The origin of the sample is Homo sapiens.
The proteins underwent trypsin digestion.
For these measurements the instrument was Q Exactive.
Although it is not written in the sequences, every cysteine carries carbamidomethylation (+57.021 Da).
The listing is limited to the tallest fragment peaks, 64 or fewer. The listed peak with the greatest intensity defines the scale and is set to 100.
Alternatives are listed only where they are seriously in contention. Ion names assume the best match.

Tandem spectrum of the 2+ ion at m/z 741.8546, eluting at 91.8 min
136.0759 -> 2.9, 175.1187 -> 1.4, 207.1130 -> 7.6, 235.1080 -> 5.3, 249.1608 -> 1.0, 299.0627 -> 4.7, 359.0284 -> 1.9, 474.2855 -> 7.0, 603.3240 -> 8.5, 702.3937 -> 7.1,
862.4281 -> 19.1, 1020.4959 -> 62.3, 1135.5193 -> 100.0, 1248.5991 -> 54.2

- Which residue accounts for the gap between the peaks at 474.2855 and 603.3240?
  Measured gap 129.0385 versus residue mass 129.0426: a match to glutamate (E).

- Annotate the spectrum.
  136.08	immonium Y
175.12	y1
207.11	a2
235.11	b2
474.29	y3
603.32	y4
702.39	y5
862.43	y6
1020.50	y8
1135.52	y9
1248.60	y10

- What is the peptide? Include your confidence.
  AYLDGTCVEWLR
Match probability: 99%

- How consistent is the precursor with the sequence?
  Error in ppm: -1.8 (calculated m/z 741.8559).